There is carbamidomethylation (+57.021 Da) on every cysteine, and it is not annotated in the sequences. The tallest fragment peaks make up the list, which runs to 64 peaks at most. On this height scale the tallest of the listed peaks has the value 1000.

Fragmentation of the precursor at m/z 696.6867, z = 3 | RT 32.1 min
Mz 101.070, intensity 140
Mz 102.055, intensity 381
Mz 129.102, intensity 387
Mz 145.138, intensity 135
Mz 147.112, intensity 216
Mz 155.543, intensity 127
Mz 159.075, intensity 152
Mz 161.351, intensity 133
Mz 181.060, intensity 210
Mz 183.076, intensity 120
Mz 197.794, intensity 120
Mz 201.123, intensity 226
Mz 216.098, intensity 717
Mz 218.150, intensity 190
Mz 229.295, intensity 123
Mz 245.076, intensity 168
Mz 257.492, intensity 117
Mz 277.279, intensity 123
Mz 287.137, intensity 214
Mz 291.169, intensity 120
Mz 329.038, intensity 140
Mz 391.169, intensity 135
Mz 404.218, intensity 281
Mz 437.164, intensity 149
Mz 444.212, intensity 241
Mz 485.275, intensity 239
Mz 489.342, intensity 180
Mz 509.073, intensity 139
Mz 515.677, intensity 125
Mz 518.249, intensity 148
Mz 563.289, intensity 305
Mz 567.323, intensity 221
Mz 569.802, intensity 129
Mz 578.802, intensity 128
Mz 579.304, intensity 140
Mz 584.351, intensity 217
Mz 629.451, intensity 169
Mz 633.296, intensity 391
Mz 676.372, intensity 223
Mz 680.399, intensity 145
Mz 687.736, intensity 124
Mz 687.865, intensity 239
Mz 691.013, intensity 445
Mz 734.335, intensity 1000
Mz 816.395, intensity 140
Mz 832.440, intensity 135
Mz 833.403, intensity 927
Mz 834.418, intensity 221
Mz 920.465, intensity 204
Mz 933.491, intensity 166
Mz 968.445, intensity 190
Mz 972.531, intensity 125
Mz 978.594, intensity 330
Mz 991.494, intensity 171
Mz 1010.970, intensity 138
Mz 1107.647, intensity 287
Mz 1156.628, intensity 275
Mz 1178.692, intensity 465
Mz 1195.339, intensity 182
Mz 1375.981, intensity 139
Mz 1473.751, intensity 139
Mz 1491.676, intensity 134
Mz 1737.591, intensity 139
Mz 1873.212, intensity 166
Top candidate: QDKIVISQDEVVTNN[Deamidated]GEAK
Confidence: fairly high, 90%
Runners-up: QDKIVISQDEVVTN[Deamidated]NGEAK - very low, 10%
These differ only in where the modification sits.
Modified residues: deamidation on N15; Calculated monoisotopic mass: 2087.0382 Da; Mass error: +0.0 ppm; Bonds covered: 9 of 18; Species: Homo sapiens; Measured neutral mass: 2087.038 Da; Residues whose order the peaks leave open: Q1-I4, I6-E10, N14-N15, G16-E17
Fragment matches for the first candidate: 147.112 y1 | 218.150 y2 | 404.218 y4 | 633.296 y6 | 734.335 y7 | 833.403 y8 | 485.275 b4 | 584.351 b5 | 578.802 b10^2+ | 129.102 y1-H2O | 201.123 y2-NH3 | 567.323 b5-NH3 | 680.399 b6-NH3 | 569.802 b10-H2O^2+ | 834.418 b15-NH3^2+ | 101.070 a1 | 216.098 a2 | 691.013 p-NH3^3+ | 444.212 int. ISQD | 102.055 imm. E | 579.304 b10^2+ iso1

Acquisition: Sample from Homo sapiens. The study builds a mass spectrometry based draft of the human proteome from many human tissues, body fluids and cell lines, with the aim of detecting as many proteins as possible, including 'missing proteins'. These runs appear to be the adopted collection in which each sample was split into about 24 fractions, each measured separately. Proteins were digested with trypsin. How were the ions fragmented? By HCD.